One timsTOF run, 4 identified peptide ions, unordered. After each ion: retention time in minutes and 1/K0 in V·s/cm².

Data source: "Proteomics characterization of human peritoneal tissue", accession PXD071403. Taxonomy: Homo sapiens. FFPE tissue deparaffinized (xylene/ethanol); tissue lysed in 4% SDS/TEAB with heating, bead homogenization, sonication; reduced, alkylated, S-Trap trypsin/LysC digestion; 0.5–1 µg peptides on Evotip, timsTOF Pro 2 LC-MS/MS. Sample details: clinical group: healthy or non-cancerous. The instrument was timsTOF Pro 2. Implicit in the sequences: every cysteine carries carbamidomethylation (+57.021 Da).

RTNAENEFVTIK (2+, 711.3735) RT 23.1 min; 1/K0 = 0.993
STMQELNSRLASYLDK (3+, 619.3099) RT 62.0 min; 1/K0 = 0.863
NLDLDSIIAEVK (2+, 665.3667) RT 74.8 min; 1/K0 = 1.014
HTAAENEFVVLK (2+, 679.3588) RT 31.1 min; 1/K0 = 1.000